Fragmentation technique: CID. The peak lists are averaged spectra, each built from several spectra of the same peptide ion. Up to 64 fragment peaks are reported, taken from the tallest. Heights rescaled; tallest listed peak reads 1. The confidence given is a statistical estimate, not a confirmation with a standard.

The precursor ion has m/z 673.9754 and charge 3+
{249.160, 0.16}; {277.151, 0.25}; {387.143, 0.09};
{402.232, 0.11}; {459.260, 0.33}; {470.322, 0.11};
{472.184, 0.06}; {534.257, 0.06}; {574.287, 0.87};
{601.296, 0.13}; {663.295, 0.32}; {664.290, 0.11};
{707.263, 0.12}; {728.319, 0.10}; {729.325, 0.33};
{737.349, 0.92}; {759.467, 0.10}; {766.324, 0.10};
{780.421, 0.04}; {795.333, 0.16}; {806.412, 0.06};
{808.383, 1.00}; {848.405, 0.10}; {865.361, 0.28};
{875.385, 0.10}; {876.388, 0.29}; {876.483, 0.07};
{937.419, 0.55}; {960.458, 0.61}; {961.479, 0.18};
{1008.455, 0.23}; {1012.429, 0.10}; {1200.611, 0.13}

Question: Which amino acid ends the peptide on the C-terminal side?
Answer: Arginine, i.e. R.

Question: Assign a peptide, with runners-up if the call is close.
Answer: LYDAAEMAFAEAYDGINR [99%]

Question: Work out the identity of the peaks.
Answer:
808.383: y7
737.349: y6
574.287: y5
937.419: y8
459.260: y4
663.295: b6
865.361: b8
277.151: b2
1008.455: y9
249.160: a2
664.290: b6 13C
1012.429: b9
387.143: internal DAAE
534.257: b5

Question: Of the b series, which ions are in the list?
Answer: b2, b5, b6, b8 and b9.

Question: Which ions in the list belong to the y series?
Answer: y4, y5, y6, y7, y8 and y9.

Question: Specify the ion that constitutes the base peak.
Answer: m/z 808.383 is y7: the last 7 residues (AYDGINR), charge 1+.